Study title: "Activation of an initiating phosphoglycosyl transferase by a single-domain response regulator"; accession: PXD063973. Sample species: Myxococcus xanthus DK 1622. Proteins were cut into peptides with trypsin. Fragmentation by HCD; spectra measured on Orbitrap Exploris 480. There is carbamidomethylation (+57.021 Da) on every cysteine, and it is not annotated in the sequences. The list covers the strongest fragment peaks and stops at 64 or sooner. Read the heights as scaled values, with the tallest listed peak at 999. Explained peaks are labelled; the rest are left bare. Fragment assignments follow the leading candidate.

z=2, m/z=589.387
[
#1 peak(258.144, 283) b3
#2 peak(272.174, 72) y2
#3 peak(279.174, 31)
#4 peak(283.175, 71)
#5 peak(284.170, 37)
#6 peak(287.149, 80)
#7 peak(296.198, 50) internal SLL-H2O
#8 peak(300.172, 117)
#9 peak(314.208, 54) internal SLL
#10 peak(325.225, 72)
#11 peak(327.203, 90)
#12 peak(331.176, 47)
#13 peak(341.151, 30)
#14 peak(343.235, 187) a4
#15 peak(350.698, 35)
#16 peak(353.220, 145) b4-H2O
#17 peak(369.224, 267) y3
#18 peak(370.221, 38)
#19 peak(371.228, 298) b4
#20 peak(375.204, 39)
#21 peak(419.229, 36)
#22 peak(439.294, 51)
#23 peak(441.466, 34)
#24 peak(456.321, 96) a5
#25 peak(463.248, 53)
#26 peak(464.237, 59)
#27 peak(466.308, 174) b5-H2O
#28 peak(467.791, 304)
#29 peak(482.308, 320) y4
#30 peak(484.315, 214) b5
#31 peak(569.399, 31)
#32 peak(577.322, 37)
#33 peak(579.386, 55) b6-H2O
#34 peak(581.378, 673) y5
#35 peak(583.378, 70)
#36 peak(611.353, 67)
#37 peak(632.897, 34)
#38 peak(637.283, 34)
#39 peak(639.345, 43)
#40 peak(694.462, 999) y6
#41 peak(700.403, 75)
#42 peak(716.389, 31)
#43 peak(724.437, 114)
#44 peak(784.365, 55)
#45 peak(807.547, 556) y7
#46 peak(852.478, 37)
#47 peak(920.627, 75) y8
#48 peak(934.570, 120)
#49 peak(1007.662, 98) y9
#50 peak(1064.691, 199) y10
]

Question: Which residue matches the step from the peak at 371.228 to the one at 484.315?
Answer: Gap: 113.087 | Match: leucine or isoleucine (L/I) | Residue mass: 113.084

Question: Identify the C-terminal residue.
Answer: P, that is, proline.

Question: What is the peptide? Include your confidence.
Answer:
1. IGSLLLVLPRP | almost certain

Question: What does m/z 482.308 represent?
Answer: Peak at m/z 482.308, assigned y4: the last 4 residues (LPRP), charge 1+.

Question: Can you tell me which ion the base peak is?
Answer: Ion: y6. m/z: 694.462. Corresponds to the last 6 residues (LVLPRP), charge 1+.